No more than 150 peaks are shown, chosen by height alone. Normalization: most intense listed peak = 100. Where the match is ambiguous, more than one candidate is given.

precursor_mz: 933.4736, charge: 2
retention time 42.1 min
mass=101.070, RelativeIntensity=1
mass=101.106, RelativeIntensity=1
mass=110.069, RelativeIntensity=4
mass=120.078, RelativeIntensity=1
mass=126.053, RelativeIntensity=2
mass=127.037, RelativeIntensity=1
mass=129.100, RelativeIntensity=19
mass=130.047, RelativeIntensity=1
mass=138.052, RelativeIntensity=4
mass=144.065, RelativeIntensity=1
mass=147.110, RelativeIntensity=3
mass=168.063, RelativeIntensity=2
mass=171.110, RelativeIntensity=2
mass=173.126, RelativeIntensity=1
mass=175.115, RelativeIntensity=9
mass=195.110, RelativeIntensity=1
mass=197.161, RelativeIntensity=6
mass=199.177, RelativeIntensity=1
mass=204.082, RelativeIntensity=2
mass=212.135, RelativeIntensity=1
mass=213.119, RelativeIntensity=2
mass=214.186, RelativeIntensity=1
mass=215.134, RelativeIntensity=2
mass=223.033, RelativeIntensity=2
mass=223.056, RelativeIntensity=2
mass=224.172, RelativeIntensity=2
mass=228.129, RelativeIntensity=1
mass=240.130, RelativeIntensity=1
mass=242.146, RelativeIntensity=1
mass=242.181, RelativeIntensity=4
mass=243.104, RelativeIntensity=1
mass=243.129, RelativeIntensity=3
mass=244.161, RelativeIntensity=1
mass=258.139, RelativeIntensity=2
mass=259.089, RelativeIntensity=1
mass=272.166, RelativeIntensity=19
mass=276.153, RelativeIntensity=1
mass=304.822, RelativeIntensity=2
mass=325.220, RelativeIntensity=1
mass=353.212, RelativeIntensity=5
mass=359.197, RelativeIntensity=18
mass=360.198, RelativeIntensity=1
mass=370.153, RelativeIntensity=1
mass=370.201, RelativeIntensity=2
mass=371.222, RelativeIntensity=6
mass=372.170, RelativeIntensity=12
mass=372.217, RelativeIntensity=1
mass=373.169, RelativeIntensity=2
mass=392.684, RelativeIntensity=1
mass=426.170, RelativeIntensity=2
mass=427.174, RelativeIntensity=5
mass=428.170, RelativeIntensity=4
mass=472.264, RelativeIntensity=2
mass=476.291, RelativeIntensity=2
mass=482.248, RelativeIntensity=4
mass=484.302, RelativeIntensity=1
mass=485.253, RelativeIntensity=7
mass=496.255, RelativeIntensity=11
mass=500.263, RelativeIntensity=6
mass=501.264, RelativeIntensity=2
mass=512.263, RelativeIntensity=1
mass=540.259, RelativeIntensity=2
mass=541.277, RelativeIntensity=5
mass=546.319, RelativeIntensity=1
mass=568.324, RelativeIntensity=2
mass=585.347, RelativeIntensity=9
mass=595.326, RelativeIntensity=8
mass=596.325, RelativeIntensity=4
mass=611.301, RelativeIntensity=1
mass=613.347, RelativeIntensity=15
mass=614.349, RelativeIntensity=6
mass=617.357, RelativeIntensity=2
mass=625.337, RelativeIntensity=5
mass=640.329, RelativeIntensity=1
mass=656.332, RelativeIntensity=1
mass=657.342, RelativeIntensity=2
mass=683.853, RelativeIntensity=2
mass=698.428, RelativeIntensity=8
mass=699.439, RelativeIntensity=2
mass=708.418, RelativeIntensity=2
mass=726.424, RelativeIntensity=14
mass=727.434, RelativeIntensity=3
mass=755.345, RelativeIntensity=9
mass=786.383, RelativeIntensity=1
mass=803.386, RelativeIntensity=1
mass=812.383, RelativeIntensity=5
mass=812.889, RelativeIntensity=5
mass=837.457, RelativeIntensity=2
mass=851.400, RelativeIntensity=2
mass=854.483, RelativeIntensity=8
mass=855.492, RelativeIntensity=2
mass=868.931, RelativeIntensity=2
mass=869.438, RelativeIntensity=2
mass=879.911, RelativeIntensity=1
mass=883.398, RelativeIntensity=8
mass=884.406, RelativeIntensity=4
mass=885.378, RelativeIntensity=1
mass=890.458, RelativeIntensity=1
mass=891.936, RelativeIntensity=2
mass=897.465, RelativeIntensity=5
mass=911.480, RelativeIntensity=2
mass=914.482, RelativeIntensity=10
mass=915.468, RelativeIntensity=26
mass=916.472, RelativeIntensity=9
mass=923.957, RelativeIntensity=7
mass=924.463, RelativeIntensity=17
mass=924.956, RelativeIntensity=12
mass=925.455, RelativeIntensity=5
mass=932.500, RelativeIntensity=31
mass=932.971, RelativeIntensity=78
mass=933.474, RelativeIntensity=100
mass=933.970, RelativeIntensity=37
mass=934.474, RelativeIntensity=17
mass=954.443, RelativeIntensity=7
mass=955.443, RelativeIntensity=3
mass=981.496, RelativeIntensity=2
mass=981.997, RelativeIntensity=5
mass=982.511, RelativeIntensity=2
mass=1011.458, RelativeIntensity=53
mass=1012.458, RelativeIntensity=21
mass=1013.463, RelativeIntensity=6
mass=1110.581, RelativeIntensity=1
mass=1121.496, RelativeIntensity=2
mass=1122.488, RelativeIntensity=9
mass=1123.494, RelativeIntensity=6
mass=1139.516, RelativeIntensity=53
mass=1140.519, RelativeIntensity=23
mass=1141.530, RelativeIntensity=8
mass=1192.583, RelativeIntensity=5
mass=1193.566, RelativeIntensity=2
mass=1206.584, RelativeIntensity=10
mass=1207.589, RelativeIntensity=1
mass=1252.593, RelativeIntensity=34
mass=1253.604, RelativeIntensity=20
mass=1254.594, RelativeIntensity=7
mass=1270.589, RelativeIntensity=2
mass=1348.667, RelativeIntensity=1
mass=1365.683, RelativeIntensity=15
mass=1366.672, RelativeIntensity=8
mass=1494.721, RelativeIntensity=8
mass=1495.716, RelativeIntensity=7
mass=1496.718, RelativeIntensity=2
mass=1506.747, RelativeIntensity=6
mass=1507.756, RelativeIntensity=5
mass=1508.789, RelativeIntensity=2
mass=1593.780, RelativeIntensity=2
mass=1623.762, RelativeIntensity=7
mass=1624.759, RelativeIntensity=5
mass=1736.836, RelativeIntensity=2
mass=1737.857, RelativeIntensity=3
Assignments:
* 101.07 = imm. Q
* 101.11 = a1
* 110.07 = imm. H
* 175.12 = y1
* 214.19 = a2
* 224.17 = b2-H2O
* 242.18 = b2
* 272.17 = y2
* 353.21 = b3-H2O
* 359.20 = y3
* 360.20 = y3 M+1
* 370.20 = internal IQGA
* 371.22 = b3
* 372.17 = internal LEE
* 482.25 = b4-H2O
* 485.25 = internal LEEL
* 496.26 = y4
* 500.26 = b4
* 501.26 = b4 M+1
* 585.35 = a5
* 595.33 = y5
* 596.33 = y5 M+1
* 613.35 = b5
* 614.35 = b5 M+1
* 698.43 = a6
* 708.42 = b6-H2O
* 726.42 = b6
* 755.35 = y6
* 803.39 = y14-H2O^2
* 812.38 = y14^2
* 812.89 = y14^2 M+1
* 837.46 = b7-NH3
* 854.48 = b7
* 855.49 = b7 M+1
* 868.93 = y15^2
* 869.44 = y15^2 M+1
* 883.40 = y7
* 884.41 = y7 M+1
* 924.46 = precursor-NH3^2
* 924.96 = precursor-NH3^2 M+1
* 925.46 = precursor-NH3^2 M+2
* 932.97 = precursor^2
* 933.47 = precursor^2 M+1
* 933.97 = precursor^2 M+2
* 934.47 = precursor^2 M+3
* 954.44 = y8
* 955.44 = y8 M+1
* 1011.46 = y9
* 1012.46 = y9 M+1
* 1013.46 = y9 M+2
* 1122.49 = y10-NH3
* 1123.49 = y10-NH3 M+1
* 1139.52 = y10
* 1140.52 = y10 M+1
* 1141.53 = y10 M+2
* 1252.59 = y11
* 1253.60 = y11 M+1
* 1348.67 = y12-NH3
* 1365.68 = y12
* 1494.72 = y13
* 1495.72 = y13 M+1
* 1496.72 = y13 M+2
* 1506.75 = b13
* 1507.76 = b13 M+1
* 1593.78 = b14
* 1623.76 = y14
* 1624.76 = y14 M+1
* 1736.84 = y15
Putative peptide: KLEELIQGAQC(cam)VHSPR via the M+1 peak
Estimated confidence: high
Alternatives: none close
Mods: carbamidomethylation on C11; Calculated mass: 1863.9625 Da; Share of listed intensity explained: 74%; Bond coverage: 15 of 15; Species: Homo sapiens

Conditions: Sample: Homo sapiens. Sample conditions: material: liver tissue; method: LC-MS/MS, Q Exactive HF. enzyme=trypsin. The peptide ions were fragmented by HCD.